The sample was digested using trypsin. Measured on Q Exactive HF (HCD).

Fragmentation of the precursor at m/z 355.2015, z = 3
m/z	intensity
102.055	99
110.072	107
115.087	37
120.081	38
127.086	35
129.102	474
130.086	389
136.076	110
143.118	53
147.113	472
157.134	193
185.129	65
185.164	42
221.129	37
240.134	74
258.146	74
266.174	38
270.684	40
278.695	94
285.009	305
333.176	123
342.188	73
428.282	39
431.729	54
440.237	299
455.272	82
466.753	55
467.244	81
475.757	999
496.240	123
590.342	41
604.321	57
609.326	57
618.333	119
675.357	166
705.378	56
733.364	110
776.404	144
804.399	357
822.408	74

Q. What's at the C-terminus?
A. K = lysine.

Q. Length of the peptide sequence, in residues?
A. 9 residues.

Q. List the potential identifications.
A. LANRLYGEK [99%]

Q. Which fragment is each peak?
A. 147.11 y(1), 333.18 y(3), 496.24 y(4), 609.33 y(5), 440.24 y(7)++, 475.76 y(8)++, 185.13 b(2), 455.27 b(4), 129.10 y(1)-H2O, 130.09 y(1)-NH3, 258.15 y(2)-H2O, 431.73 y(7)-NH3++, 466.75 y(8)-H2O++, 467.24 y(8)-NH3++, 157.13 a(2), 342.19 internal-ANR, 102.06 imm(E), 136.08 imm(Y)

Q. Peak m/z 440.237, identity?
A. At m/z 440.237: y(7)++, corresponding to the last 7 residues (NRLYGEK), charge 2+.

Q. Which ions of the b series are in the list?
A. b2 and b4.

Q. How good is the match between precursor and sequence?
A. Computed m/z 355.2013, giving +0.4 ppm error.